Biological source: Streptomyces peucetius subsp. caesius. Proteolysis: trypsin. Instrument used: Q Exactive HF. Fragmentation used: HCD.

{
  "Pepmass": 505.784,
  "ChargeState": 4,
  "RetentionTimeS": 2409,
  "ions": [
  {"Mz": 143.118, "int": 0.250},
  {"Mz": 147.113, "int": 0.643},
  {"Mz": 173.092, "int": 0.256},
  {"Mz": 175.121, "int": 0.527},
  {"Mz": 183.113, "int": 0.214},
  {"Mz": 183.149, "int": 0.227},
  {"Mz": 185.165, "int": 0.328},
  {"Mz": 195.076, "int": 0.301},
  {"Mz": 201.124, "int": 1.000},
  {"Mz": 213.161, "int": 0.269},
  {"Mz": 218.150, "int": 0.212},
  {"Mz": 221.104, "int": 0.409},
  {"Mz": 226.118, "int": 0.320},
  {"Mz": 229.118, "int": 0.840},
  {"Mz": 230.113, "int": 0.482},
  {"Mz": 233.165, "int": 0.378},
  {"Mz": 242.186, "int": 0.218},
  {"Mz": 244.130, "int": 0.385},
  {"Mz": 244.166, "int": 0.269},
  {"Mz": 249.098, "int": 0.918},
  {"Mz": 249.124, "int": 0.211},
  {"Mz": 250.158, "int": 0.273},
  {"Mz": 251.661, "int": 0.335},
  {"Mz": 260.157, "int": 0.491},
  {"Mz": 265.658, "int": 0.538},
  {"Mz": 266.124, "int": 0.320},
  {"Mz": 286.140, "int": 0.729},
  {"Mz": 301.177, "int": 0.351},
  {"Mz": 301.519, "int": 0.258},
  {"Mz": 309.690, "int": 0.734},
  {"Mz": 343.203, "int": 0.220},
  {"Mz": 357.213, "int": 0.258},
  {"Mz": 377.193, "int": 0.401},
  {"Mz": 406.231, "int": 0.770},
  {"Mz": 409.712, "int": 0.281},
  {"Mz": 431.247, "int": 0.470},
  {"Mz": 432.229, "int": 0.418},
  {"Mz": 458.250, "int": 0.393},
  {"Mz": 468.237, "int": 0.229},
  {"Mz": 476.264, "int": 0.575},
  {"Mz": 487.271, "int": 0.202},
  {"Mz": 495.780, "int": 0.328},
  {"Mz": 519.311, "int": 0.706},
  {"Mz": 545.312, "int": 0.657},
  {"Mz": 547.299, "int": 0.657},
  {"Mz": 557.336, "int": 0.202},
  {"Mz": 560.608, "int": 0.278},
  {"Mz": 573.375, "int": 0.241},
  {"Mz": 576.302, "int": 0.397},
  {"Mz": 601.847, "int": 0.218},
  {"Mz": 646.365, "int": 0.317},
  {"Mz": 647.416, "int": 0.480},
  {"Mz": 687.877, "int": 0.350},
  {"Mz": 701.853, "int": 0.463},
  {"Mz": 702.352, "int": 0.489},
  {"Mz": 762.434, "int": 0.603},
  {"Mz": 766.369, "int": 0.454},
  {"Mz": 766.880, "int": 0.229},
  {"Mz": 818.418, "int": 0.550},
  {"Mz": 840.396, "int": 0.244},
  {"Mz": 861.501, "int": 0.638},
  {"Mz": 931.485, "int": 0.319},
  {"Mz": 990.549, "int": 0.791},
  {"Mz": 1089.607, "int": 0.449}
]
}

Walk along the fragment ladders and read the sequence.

Precursor: m/z 505.784; charge: 4+; neutral mass: 2019.107 Da.

y ions read from the C-terminal end; the starting point is water plus a proton (19.018):
y1 147.113: +128.095 = K
y2 218.150: +71.037 = A
y4 406.231: +188.081 = a gap consistent with G + M, or S + T
y5 519.311: +113.080 = L/I
y6 647.416: +128.105 = K
y7 762.434: +115.018 = D
y8 861.501: +99.067 = V
y9 990.549: +129.048 = E
y10 1089.607: +99.058 = V
Going from the last y ion to the whole peptide (MH+): 930.51 = an unresolved gap

The b series is read from the N-terminus and starts from a proton (1.007):
b2 249.098: +248.091 = a gap consistent with M(+15.99) + T
b3 377.193: +128.095 = K
b4 476.264: +99.071 = V
b5 547.299: +71.035 = A
b6 646.365: +99.066 = V
b8 818.418: +172.053 = a gap consistent with D + G
b9 931.485: +113.067 = L/I

So far the sequence reads <248.091>KVAV<172.053>LVEVDKL<188.081>AK, with masses in place of the unread parts. L = Leu or Ile.

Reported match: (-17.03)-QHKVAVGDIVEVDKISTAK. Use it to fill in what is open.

Gap 248.091 -> (-17.03)-QH (248.091)
Gap 172.053 -> GD (172.048)
Gap 188.081 -> ST (188.080)
Whole peptide: calculated 2019.100 Da, measured 2019.107.

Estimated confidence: 0.99
Peak assignments:
  147.113 y1
  173.092 TA internal
  185.165 IV-28 internal
  201.124 y2-17
  213.161 IV internal
  218.150 y2
  221.104 a2
  229.118 DI internal
  242.186 KI internal
  244.130 DK internal
  249.098 b2
  260.157 y5^2+
  286.140 GDI internal
  357.213 DKI internal
  377.193 b3
  406.231 y4
  409.712 b8^2+
  458.250 b4-18
  476.264 b4
  487.271 y9-17^2+
  495.780 y9^2+
  519.311 y5
  545.312 y10^2+
  547.299 b5
  601.847 y11^2+
  646.365 b6
  647.416 y6
  687.877 y13^2+
  762.434 y7
  818.418 b8
  861.501 y8
  931.485 b9
  990.549 y9
  1089.607 y10